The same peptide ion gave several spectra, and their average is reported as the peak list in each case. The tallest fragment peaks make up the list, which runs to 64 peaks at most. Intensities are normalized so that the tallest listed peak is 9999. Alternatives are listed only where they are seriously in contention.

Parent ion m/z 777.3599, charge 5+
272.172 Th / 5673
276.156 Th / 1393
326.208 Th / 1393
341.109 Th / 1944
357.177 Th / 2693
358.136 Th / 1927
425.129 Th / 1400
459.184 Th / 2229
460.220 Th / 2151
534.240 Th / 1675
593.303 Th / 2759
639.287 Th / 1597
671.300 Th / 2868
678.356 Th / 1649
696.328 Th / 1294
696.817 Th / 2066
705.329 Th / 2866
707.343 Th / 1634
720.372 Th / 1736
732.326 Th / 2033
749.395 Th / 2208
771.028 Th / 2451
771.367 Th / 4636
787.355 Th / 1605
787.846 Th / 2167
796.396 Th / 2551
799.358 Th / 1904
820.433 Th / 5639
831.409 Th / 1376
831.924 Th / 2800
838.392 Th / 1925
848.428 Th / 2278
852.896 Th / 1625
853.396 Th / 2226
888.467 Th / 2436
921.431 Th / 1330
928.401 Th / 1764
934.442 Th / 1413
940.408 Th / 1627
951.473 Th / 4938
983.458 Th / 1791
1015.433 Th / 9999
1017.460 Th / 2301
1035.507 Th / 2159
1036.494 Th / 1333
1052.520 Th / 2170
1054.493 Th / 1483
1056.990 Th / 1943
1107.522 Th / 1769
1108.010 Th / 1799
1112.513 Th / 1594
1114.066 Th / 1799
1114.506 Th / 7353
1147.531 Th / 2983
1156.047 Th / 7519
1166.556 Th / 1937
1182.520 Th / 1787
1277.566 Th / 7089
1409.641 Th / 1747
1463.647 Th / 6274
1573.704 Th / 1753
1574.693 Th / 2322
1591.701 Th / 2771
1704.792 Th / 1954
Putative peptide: INELAHAAMTNQDYPTFNFLQWYVSEQHEEEK - 0.99
Chemical formula: C174H248N44O56S | Monoisotopic mass: 3881.7632 Da | From protein: Bacterial non-heme ferritin (ftnA, P0A998) | Taxon: Escherichia coli
Fragment ions: y(2)+ = 276.156, b(3)+ = 357.177, int NQD = 358.136, int TNQD = 459.184, int PTFN = 460.220, y(4)+ = 534.240, y(10)++ = 639.287, y(5)+ = 671.300, b(6)+ = 678.356, b(13)-H2O++ = 696.328, b(13)-NH3++ = 696.817, b(13)++ = 705.329, int PTFNFL = 720.372, y(11)++ = 732.326, b(7)+ = 749.395, y(18)+++ = 771.028, y(18)+++ isotope = 771.367, y(12)-H2O++ = 787.355, y(12)-NH3++ = 787.846, y(6)+ = 799.358, b(8)+ = 820.433, y(13)++ = 852.896, y(13)++ isotope = 853.396, y(7)+ = 928.401, b(9)-NH3+ = 934.442, b(9)+ = 951.473, y(15)++ = 983.458, y(8)+ = 1015.433, b(10)+ = 1052.520, y(16)++ = 1056.990, y(17)++ = 1107.522, y(17)++ isotope = 1108.010, y(9)+ = 1114.506, y(18)-NH3++ = 1147.531, y(18)++ = 1156.047, b(11)+ = 1166.556, y(10)+ = 1277.566, b(13)+ = 1409.641, y(11)+ = 1463.647, y(12)-H2O+ = 1573.704, y(12)-H2O+ isotope = 1574.693, y(12)+ = 1591.701, y(13)+ = 1704.792

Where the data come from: In terms of species, the sample is from Escherichia coli. Fragmented using HCD.